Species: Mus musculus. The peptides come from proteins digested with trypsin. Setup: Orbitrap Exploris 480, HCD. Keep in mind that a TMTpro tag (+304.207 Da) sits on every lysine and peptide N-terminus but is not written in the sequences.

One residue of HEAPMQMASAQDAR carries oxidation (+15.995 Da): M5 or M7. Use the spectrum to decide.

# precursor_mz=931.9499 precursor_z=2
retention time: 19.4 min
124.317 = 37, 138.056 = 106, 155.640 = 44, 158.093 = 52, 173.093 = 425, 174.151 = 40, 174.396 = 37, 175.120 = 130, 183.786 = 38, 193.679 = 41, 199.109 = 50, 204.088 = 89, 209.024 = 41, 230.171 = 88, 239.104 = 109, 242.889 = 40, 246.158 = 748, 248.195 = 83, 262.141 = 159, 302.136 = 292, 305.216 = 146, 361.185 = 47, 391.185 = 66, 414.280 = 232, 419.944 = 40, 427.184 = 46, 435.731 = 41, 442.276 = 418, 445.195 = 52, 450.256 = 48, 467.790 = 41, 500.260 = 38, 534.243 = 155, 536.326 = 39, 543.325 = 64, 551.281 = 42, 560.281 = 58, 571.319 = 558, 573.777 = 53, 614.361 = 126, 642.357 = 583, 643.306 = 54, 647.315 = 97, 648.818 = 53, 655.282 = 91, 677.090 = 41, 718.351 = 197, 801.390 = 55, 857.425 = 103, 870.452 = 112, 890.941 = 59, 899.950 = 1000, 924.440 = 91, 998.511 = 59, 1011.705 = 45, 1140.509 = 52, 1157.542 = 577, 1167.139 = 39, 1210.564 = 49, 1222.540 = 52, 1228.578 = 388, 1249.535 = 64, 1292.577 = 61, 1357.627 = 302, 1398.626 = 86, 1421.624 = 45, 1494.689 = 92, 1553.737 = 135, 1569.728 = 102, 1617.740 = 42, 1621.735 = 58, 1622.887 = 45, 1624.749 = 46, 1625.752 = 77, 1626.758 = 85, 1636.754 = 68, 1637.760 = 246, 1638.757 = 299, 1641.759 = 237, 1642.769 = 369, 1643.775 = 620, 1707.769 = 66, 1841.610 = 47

So it is M7: HEAPMQM(ox)ASAQDAR. The signal assigned to b5 at 870.452 and b6 at 998.511 is compatible with M7 and not with M5.

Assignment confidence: very strong
Assigned peaks: 158.093 y1-17; 175.120 y1; 246.158 y2; 305.216 intact tag; 361.185 y3; 414.280 a1; 442.276 b1; 543.325 a2; 560.281 y5; 571.319 b2; 614.361 a3; 642.357 b3; 643.306 b9-18^2; 647.315 y6; 718.351 y7; 801.390 y8-64; 870.452 b5; 899.950 prec-64^2; 998.511 b6; 1157.542 y11-64; 1228.578 y12-64; 1292.577 y12; 1357.627 b10-17; 1421.624 y13; 1553.737 b12-64; 1617.740 b12